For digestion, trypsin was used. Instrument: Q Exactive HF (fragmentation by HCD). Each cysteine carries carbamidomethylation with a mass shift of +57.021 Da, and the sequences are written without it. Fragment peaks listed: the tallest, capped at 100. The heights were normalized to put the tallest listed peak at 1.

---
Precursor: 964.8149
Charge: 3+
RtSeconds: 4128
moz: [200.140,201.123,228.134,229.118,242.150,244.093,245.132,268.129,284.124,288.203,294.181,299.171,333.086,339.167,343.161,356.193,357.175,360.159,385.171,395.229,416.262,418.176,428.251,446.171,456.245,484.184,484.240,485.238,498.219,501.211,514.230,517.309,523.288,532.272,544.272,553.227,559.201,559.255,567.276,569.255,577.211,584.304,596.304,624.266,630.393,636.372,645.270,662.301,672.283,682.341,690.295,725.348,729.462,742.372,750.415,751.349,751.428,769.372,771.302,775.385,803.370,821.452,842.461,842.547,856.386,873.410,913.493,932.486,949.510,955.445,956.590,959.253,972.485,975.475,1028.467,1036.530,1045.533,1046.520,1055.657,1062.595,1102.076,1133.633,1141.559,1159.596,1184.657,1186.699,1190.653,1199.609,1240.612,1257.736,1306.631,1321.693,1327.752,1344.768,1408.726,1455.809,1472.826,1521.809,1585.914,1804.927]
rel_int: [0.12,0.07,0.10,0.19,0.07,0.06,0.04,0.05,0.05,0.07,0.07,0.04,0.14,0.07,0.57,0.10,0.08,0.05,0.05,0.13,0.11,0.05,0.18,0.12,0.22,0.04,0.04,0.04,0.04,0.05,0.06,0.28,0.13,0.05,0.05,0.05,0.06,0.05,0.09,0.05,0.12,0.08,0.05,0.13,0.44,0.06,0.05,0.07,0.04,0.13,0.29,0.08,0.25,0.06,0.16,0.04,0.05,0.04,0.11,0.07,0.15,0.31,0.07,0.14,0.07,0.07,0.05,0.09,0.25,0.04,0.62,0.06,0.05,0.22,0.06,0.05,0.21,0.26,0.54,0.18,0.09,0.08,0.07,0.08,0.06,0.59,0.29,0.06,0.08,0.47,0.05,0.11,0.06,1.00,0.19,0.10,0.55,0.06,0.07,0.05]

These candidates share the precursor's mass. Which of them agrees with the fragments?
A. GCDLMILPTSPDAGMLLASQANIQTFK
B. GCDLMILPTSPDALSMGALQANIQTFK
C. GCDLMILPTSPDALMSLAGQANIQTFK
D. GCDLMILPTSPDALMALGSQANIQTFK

Answer: B, GCDLMILPTSPDALSMGALQANIQTFK.

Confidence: 99%
Peak labels: y2+ at 294.181, y3+ at 395.229, y4+ at 523.288, y5+ at 636.372, y6+ at 750.415, y7+ at 821.452, y8+ at 949.510, y9+ at 1062.595, y10+ at 1133.633, y11+ at 1190.653, y12+ at 1321.693, y13+ at 1408.726, y14+ at 1521.809, y17+ at 1804.927, y20++ at 1045.533, y21++ at 1102.076, b3+ at 333.086, b4+ at 446.171, b5+ at 577.211, b6+ at 690.295, y8-NH3+ at 932.486, y20-H2O++ at 1036.530, b5-H2O+ at 559.201, b6-H2O+ at 672.283, a4+ at 418.176, a6+ at 662.301, int(GAL) at 242.150, int(PDA) at 284.124, int(ANI) at 299.171, int(NIQ) at 356.193, int(DLM) at 360.159, int(PDALS) at 484.240, int(PTSPD) at 498.219, int(PTSPDA) at 569.255
Another precursor seems to contribute: VENLQSAMVNLVLTQIR, charge 2, m/z 964.54; its peaks: b2+ at 229.118, y2+ at 288.203, b3+ at 343.161, y3+ at 416.262, b4+ at 456.245, y4+ at 517.309, b5+ at 584.304, y5+ at 630.393, y6+ at 729.462, b7+ at 742.372, y7+ at 842.547, b8+ at 873.410, y8+ at 956.590, b9+ at 972.485, y9+ at 1055.657, y10+ at 1186.699, b11+ at 1199.609, y11+ at 1257.736, y12+ at 1344.768, y13+ at 1472.826, y14+ at 1585.914